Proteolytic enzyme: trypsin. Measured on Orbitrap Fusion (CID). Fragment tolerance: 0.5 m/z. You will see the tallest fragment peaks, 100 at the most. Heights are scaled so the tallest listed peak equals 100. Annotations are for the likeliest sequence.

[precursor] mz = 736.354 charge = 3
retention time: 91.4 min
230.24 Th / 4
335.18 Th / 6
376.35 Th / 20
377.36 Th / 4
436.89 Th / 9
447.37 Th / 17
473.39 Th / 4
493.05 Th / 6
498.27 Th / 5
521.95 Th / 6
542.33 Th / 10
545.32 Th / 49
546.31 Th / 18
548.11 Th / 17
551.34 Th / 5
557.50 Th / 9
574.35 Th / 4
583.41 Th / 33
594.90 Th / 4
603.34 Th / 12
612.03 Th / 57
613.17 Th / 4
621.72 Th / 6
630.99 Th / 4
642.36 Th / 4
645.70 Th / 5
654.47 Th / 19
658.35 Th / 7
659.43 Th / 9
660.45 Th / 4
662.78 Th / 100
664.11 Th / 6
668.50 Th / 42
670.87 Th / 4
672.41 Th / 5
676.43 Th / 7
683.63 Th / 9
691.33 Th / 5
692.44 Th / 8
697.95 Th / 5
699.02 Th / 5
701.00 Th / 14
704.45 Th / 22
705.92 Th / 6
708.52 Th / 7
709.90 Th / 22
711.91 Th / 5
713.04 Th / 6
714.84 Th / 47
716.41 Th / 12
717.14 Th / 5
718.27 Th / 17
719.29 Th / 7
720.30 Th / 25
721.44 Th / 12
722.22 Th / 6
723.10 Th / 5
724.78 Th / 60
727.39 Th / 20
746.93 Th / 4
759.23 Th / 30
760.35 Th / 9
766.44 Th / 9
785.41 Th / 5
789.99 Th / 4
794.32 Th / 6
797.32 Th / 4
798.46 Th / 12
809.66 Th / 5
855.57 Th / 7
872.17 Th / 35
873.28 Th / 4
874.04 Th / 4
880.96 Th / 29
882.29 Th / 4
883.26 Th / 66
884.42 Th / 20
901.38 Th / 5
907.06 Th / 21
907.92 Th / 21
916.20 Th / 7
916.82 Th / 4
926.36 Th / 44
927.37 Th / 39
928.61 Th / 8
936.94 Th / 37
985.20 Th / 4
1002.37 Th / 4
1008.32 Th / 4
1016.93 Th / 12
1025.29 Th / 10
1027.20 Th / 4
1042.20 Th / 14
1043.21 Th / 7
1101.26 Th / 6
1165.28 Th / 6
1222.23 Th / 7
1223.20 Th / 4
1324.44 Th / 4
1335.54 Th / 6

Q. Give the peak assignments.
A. 335.18: y2 +C(cam)R | 612.03: y4 +NY | 759.23: y5 +M(ox) | 872.17: y6 +I | 436.89: y6^2 | 985.20: y7 +L | 1042.20: y8 +G | 557.50: y9^2 +A | 1324.44: y11 +PN | 662.78: y11^2 | 720.30: b4 | 883.26: b5 +Y | 1165.28: b8 +PNA | 583.41: b8^2 | 1335.54: b10 +GL | 668.50: b10^2 | 724.78: b11^2 +I | 798.46: b12^2 +M(ox) | 936.94: b14^2 +NY | 1016.93: b15^2 +C(cam) | 1025.29: y8-17 | 659.43: b10-18^2 | 613.17: y4 isotope | 721.44: b4 isotope | 760.35: y5 isotope | 873.28: y6 isotope | 884.42: b5 isotope | 1043.21: y8 isotope

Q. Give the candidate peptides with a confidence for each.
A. (tmt)-TPEYYPNAGLIM(ox)NYC(cam)R
Confidence: high, 99%

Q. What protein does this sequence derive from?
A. Apolipoprotein(a) (LPA, P08519), residues 177 to 192.

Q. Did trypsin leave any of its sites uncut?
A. There are none.